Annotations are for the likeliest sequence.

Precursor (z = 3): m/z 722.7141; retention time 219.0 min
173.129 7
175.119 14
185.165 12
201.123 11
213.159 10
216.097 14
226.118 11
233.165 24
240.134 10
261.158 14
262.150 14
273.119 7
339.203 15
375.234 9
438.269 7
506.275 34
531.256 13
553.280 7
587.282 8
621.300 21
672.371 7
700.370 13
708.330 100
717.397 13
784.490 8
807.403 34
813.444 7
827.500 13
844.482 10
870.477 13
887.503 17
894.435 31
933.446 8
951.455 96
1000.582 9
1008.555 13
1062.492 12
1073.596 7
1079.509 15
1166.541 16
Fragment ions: 173.129 [internal LS-CO], 175.119 [y1], 185.165 [internal VL-CO], 201.123 [internal LS], 213.159 [internal VL], 216.097 [internal SQ], 262.150 [y2], 273.119 [internal SQG], 375.234 [y3], 506.275 [y4], 531.256 [y10-H2O 2+], 621.300 [y5], 700.370 [b6-NH3], 708.330 [y6], 717.397 [b6], 807.403 [y7], 813.444 [b7-NH3], 870.477 [b8-NH3], 887.503 [b8], 894.435 [y8], 933.446 [y9-H2O], 951.455 [y9], 1000.582 [b9], 1062.492 [y10-NH3], 1079.509 [y10], 1166.541 [y11]
Top candidate: (+43.01)-IFGEKVLGLSQGSVSDMLSR
P(correct): 99%
Modified residues: carbamylation on the N-terminus
Elemental formula: C93H156N26O31S
Monoisotopic mass: 2165.1151 Da
Bond coverage: 13 of 19
Order not fixed by the main ion series: I1-V6, L7-G8

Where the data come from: Biological source: Homo sapiens. Cleavage enzyme: trypsin. Fragmentation used: HCD.